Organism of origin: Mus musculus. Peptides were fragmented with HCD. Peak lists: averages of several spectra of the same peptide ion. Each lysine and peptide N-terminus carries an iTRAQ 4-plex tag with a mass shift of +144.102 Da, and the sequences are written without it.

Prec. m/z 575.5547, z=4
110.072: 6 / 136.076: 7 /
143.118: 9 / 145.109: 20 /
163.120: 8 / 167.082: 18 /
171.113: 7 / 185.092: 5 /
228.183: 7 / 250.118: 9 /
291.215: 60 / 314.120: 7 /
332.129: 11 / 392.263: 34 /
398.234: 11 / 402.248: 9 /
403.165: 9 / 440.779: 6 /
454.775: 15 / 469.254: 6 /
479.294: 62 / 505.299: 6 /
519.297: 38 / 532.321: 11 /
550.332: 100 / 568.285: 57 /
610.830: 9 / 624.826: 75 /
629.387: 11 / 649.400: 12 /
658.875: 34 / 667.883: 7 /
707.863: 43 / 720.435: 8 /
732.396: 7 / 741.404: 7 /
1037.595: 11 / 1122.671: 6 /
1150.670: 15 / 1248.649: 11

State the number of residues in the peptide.
The peptide is 18 residues long.

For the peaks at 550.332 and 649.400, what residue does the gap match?
Between the peaks lies a gap of 99.068, matching valine (V), for which the residue mass is 99.068.

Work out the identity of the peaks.
* 291.215 = y1 +K
* 392.263 = y2 +T
* 479.294 = y3 +S
* 550.332 = y4 +A
* 649.400 = y5 +V
* 720.435 = y6 +A
* 629.387 = b4
* 568.285 = b8++
* 1248.649 = b9 +L
* 624.826 = b9++
* 532.321 = y4-H2O
* 398.234 = b6-H3PO4++
* 454.775 = b7-H3PO4++
* 1037.595 = b8-H3PO4
* 519.297 = b8-H3PO4++
* 1150.670 = b9-H3PO4
* 667.883 = b11-H3PO4++
* 707.863 = b11-H2O++
* 741.404 = b12-H3PO4++
* 143.118 = int. AV-CO
* 167.082 = int. PS-H2O
* 171.113 = int. AV
* 185.092 = int. PS
* 314.120 = int. PSM[+15.9949]-H2O
* 332.129 = int. PSM[+15.9949]
* 403.165 = int. PSM[+15.9949]A
* 469.254 = int. SRQP
* 145.109 = tag ion

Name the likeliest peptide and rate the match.
LSRQPS[+79.9663]IELPSM[+15.9949]AVASTK
Estimated confidence: 90%
Could also be: LS[+79.9663]RQPSIELPSM[+15.9949]AVASTK (prob. 5%)

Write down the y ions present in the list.
y1, y2, y3, y4, y5 and y6.

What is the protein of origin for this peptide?
Lymphocyte-specific protein 1 (Lsp1, P19973), residues 238 to 255.

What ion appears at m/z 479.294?
m/z 479.294 is y3: the last 3 residues (STK), charge 1+.